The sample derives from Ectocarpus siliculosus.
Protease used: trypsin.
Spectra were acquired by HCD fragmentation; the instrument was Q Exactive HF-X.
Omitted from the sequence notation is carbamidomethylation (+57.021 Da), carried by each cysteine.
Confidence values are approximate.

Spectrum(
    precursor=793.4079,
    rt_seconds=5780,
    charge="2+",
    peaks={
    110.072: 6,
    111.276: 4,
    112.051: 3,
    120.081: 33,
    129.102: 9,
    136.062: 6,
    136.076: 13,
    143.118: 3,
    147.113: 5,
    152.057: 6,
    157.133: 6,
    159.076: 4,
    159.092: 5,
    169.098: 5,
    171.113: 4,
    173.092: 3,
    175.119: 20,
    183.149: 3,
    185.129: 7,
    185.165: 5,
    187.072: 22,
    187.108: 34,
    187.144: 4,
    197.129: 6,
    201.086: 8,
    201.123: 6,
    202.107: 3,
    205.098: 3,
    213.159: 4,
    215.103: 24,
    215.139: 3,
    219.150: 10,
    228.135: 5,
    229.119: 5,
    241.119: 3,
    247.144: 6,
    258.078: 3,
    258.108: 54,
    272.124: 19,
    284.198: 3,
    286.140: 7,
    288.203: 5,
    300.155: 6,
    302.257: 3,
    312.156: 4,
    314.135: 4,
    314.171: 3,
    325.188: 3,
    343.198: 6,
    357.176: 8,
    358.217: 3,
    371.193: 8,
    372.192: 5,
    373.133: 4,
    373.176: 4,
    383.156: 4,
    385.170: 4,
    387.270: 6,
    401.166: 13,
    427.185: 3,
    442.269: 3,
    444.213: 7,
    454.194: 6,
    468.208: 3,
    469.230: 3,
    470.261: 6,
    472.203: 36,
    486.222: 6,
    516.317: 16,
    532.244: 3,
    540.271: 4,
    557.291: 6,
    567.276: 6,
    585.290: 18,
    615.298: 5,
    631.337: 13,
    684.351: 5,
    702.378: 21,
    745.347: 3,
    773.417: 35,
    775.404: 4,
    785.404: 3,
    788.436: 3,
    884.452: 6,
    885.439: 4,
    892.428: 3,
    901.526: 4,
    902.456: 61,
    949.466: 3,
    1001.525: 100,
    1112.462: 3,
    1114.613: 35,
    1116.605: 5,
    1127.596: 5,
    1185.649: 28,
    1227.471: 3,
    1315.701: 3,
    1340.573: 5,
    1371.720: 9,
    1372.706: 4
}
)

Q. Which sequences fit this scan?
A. DVGEAIVEAADEVIR (very high)

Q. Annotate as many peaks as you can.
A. y9 at 1001.525; y8 at 902.456; internal GEA at 258.108; b5 at 472.203; y7 at 773.417; y10 at 1114.613; a2 at 187.108; y11 at 1185.649; b2 at 215.103; internal GE at 187.072; y6 at 702.378; y1 at 175.119; b3 at 272.124; b6 at 585.290; y4 at 516.317; b4 at 401.166; y5 at 631.337; y13 at 1371.720; internal VGEA at 357.176; internal GEAI at 371.193; internal EA at 201.086; internal VGE at 286.140; internal AI at 185.129; internal AI-28 at 157.133; a6 at 557.291; b6-18 at 567.276; internal VE-28 at 201.123; b5-18 at 454.194; internal VEA at 300.155; y3 at 387.270; internal IV-28 at 185.165; y2 at 288.203; b7 at 684.351; internal VE at 229.119; internal GE-28 at 159.076; b4-18 at 383.156; internal IV at 213.159; y8-17 at 885.439; internal EA-28 at 173.092; internal AIV at 284.198; internal EAI at 314.171

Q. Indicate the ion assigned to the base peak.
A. That's y9 at m/z 1001.525, in other words the last 9 residues (VEAADEVIR), charge 1+.